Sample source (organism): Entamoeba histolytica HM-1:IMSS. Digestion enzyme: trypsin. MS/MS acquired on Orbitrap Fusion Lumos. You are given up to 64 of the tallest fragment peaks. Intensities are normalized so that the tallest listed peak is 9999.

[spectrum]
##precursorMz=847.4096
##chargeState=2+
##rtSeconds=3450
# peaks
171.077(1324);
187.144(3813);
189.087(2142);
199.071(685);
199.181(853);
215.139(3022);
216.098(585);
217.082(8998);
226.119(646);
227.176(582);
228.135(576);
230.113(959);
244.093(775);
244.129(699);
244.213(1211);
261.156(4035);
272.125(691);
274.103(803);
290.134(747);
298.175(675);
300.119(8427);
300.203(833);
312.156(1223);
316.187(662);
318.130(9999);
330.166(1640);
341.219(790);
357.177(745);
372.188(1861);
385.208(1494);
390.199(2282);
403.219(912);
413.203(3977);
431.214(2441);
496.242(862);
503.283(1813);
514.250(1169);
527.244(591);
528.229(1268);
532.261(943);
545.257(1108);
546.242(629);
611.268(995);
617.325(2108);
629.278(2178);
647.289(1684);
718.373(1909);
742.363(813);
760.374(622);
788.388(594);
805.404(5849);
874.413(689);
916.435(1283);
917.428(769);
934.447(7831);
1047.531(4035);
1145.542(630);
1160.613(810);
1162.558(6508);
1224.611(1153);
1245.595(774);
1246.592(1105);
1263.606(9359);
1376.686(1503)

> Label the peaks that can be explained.
187.144	int. TL-CO
189.087	a2
199.071	b2-H2O
215.139	int. TL
216.098	int. TN
217.082	b2
228.135	int. NL
244.093	int. EN
244.129	y2-NH3
261.156	y2
290.134	a3
298.175	int. TLT-H2O
300.119	b3-H2O
312.156	int. DTL-H2O
316.187	int. TLT
318.130	b3
330.166	int. DTL
357.177	int. NLE
372.188	y3-H2O
390.199	y3
403.219	a4
413.203	b4-H2O
431.214	b4
503.283	y4
514.250	b5-H2O
532.261	b5
617.325	y5
629.278	b6-H2O
647.289	b6
718.373	y6
742.363	b7-H2O
760.374	b7
805.404	y7
916.435	y8-H2O
917.428	y8-NH3
934.447	y8
1047.531	y9
1145.542	y10-NH3
1162.558	y10
1245.595	y11-H2O
1246.592	y11-H2O 13C
1263.606	y11
1376.686	y12

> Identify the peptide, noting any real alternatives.
TDTLTDIESTNLENK
P(correct): 99%

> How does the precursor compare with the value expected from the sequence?
The error is -0.4 ppm relative to the theoretical m/z of 847.4100.

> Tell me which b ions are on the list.
b2, b3, b4, b5, b6 and b7.